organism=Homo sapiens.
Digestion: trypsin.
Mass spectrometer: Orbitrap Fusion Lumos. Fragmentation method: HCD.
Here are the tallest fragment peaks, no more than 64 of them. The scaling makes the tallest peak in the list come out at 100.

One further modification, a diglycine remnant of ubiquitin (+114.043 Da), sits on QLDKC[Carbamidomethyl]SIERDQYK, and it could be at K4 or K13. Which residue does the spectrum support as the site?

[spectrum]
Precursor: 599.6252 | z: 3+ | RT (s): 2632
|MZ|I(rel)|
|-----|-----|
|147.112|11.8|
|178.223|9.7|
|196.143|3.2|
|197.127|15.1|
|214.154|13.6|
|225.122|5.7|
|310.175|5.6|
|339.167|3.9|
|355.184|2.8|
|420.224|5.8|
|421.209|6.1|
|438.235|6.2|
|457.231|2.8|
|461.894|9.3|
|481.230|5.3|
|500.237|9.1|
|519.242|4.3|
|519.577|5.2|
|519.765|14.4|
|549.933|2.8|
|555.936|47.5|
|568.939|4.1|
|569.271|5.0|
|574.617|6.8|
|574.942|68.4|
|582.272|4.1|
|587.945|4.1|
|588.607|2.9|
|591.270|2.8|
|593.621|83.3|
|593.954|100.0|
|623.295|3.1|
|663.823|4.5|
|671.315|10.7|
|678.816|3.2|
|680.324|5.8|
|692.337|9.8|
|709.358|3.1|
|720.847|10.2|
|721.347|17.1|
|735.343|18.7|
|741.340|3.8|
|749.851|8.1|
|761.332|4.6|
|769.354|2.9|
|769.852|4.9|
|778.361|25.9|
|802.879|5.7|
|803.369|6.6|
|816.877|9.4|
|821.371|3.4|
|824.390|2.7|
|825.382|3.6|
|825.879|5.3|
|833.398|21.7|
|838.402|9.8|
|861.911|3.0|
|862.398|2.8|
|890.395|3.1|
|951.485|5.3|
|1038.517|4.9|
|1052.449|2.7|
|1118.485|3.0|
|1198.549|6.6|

For y1 at 147.112, y8 2+ at 519.765 and y6 at 838.402, K4 gives a match and placement on K13 gives none. K4 bears the modification, and the peptide is QLDK[GG]C[Carbamidomethyl]SIERDQYK.

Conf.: firm, 99%
Annotated peaks:
147.112  y1
214.154  a2
225.122  b2-NH3
310.175  y2
339.167  b3-H2O
355.184  y5 2+
420.224  y3-H2O
421.209  y3-NH3
438.235  y3
519.242  y11 3+
519.577  y11 3+ iso1
519.765  y8 2+
591.270  y9-NH3 2+
593.621  precursor-H2O 3+
593.954  precursor-NH3 3+
671.315  b10-H2O 2+
680.324  b10 2+
692.337  y5-NH3
709.358  y5
720.847  y10 2+
721.347  y10 2+ iso1
735.343  b11-H2O 2+
741.340  b5-H2O
769.354  y11-H2O 2+
769.852  y11-NH3 2+
778.361  y11 2+
816.877  b12-H2O 2+
821.371  y6-NH3
825.879  b12 2+
838.402  y6
951.485  y7
1038.517  y8
1198.549  y9